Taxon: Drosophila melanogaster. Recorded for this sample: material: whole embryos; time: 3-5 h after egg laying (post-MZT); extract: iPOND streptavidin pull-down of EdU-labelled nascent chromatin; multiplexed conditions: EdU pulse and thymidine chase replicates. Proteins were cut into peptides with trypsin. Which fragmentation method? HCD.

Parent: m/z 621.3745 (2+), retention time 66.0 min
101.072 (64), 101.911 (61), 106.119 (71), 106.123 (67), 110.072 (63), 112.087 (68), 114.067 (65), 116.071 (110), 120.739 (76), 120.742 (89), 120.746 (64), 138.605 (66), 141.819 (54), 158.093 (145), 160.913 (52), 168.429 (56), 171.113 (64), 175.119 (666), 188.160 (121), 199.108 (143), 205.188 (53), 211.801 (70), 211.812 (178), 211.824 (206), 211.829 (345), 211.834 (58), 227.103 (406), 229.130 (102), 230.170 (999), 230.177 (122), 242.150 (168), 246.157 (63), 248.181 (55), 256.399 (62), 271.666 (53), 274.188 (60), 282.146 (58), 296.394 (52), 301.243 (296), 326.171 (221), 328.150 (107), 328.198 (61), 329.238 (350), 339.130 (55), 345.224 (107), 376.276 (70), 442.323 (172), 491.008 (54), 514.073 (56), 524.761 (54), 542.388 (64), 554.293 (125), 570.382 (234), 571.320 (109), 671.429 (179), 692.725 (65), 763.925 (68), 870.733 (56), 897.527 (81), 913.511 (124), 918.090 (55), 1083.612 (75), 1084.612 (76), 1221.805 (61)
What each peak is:
mz,ion
175.119,y1+
246.157,y2+
345.224,y3+
571.320,y5+
913.511,y8+
329.238,b1+
442.323,b2+
570.382,b3+
671.429,b4+
897.527,b6+
158.093,y1-NH3+
229.130,y2-NH3+
328.198,y3-NH3+
554.293,y5-NH3+
301.243,a1+
542.388,a3+
326.171,PEV internal
328.150,TPE internal
101.072,immonium Q
112.087,immonium R-NH3
230.170,tag ion
First choice: (tmt)-VLQTPEVAR, very strong, 99%
PTMs: a TMT 6/10/11-plex tag on the N-terminus; Theoretical neutral mass: 1240.7342 Da; Precursor error: +0.2 ppm; Bonds covered: 7 of 8; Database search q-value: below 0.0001; From protein: AT21416p (Past1, Q8T8W3); Measured neutral mass: 1240.734 Da